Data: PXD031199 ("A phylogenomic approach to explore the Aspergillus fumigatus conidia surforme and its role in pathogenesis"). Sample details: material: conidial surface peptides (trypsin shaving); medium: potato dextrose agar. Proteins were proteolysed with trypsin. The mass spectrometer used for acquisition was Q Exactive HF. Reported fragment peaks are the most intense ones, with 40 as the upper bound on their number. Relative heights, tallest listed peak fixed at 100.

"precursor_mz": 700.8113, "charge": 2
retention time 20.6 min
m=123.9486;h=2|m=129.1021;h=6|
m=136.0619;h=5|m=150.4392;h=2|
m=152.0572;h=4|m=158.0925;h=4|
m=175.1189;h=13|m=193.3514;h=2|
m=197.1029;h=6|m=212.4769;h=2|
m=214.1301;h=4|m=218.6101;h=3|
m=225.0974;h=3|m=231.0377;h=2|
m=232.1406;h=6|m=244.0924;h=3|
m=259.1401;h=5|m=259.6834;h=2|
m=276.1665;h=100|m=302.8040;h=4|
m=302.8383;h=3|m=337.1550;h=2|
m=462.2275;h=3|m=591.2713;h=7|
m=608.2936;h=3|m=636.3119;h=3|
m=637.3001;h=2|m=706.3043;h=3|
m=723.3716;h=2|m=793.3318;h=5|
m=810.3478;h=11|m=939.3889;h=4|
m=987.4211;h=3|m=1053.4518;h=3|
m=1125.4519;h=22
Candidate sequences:
1. GREAGHSDEADTR: near certain, 99%
Theoretical neutral mass: 1399.6076 Da | Mass error: +0.3 ppm | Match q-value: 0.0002 | Precursor neutral mass: 1399.608 Da | Order not fixed by the main ion series: G1-R2, E3-A4, G5-H6, A10-D11
Explained peaks:
158.0925 → y1-NH3
175.1189 → y1
197.1029 → b2-NH3
214.1301 → b2
225.0974 → HS internal
259.1401 → y2-NH3
276.1665 → y2
462.2275 → y4
591.2713 → y5
608.2936 → b6
706.3043 → y6
793.3318 → y7
810.3478 → b8
939.3889 → b9
987.4211 → y9
1125.4519 → b11